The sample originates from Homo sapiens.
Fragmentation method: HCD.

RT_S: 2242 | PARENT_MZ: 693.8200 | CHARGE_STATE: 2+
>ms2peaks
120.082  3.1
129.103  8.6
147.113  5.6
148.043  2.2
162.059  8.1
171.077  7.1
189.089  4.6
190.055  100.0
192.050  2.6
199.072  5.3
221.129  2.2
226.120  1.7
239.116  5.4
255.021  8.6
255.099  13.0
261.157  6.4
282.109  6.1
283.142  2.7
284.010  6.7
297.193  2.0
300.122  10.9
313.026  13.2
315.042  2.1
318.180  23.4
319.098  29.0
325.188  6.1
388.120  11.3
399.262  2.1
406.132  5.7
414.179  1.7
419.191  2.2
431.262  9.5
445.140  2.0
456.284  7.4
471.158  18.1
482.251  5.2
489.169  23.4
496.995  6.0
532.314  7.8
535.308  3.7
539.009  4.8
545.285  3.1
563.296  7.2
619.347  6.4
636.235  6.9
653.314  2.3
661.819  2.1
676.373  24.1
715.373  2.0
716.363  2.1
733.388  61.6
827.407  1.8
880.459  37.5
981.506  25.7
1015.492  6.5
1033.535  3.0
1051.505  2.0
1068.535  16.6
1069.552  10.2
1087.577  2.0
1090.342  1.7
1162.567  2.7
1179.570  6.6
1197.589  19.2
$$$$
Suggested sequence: [+42.0106]-M[+15.9949]ESTFGGSTLGNK (99%)
Modified residues: acetylation on the N-terminus and oxidation on M1
Formula: C57H91N15O23S
Theoretical neutral mass: 1385.6133 Da
Error: +8.8 ppm
Bonds covered: 12 of 12
Source protein: Cytosolic carboxypeptidase 2 (AGBL2, Q5U5Z8)
Residues the ladder does not order: none
Peak identities:
190.055 → b(1)
733.388 → y(8)
880.459 → y(9)
319.098 → b(2)
981.506 → y(10)
676.373 → y(7)
318.180 → y(3)
489.169 → b(4)-H2O
1197.589 → y(12)
1068.535 → y(11)
255.099 → b(2)-CH4SO
388.120 → b(3)-H2O
431.262 → y(4)
129.103 → y(1)-H2O
162.059 → a(1)
532.314 → y(5)
171.077 → internal ST-H2O
636.235 → b(5)-H2O
1179.570 → y(12)-H2O
261.157 → y(2)
619.347 → y(6)
406.132 → b(3)
147.113 → y(1)
482.251 → y(10)-H2O++
189.089 → internal ST
120.082 → imm F
716.363 → y(8)-NH3
661.819 → p-CH4SO++
1051.505 → y(11)-NH3
715.373 → y(8)-H2O